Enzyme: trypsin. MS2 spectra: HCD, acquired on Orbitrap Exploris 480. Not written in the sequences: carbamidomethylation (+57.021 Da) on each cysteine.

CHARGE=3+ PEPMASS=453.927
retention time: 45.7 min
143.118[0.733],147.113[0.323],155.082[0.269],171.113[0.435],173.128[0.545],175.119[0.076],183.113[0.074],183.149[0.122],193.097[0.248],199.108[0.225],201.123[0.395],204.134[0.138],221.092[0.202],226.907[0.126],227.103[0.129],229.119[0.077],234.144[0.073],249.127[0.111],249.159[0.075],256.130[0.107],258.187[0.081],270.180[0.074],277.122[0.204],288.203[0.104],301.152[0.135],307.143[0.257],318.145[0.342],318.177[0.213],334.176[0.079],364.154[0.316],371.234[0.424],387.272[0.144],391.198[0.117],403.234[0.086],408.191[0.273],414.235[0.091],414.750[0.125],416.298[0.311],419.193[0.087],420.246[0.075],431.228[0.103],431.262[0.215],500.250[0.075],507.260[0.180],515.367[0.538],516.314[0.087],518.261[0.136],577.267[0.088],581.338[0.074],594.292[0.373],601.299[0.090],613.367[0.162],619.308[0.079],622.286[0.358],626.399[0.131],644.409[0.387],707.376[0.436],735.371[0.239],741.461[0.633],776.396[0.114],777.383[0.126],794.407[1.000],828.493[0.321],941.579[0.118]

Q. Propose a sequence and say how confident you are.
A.
1. TPGYLSPEVLRK (very high, 99%)

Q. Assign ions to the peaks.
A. {"741.461": "y6+", "515.367": "y4+", "171.113": "a2+", "371.234": "y6++", "644.409": "y5+", "318.145": "internal PGY", "147.113": "y1+", "828.493": "y7+", "416.298": "y3+", "199.108": "b2+", "518.261": "internal PGYLS", "626.399": "y5-H2O+", "414.750": "y7++", "941.579": "y8+", "391.198": "a4+", "256.130": "b3+", "431.228": "internal PGYL", "601.299": "b6-H2O+", "419.193": "b4+", "258.187": "y4++", "619.308": "b6+", "334.176": "internal GYL", "420.246": "y11+++", "581.338": "y10++"}